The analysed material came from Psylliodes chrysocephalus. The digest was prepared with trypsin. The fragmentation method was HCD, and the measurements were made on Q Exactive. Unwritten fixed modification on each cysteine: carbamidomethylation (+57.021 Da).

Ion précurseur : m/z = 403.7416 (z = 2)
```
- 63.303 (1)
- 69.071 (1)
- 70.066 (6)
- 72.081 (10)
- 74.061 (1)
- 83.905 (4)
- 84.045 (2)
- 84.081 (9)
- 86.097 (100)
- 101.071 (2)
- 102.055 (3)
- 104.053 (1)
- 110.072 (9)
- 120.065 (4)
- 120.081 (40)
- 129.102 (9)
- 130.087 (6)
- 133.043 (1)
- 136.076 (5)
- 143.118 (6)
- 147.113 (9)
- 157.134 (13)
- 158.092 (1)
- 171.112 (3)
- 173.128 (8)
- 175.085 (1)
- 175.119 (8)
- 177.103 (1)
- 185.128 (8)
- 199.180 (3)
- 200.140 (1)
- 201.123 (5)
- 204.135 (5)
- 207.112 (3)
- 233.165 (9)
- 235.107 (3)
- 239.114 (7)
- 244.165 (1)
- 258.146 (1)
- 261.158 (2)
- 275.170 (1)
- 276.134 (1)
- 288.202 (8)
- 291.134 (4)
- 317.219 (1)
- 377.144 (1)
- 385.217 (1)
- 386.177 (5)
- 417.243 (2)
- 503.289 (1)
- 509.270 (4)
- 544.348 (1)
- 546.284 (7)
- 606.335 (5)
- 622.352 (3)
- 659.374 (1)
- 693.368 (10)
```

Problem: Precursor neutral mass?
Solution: By the relation M = (m/z − 1.00728) × 2, M is 805.469 Da.

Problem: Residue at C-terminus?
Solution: Lysine, i.e. K.

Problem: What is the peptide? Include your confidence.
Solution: LAISFQK
How sure: very likely, 85%
Could also be: none close

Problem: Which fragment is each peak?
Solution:
84.045: Imm-Q-NH3
84.081: Imm-K-NH3
86.097: Imm-L/I
101.071: Imm-Q
120.081: Imm-F
129.102: y1-H2O
130.087: y1-NH3
147.113: y1
157.134: a2
173.128: internal IS-CO
185.128: b2
201.123: internal IS
207.112: internal SF-CO
235.107: internal SF
258.146: y2-NH3
275.170: y2
276.134: internal FQ
509.270: y4
622.352: y5

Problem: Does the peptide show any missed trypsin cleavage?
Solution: There are none.

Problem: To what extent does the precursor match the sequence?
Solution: The theoretical m/z is 403.7422, which gives an error of -1.4 ppm.

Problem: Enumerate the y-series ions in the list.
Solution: y1, y2, y4 and y5.

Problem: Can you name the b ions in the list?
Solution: b2.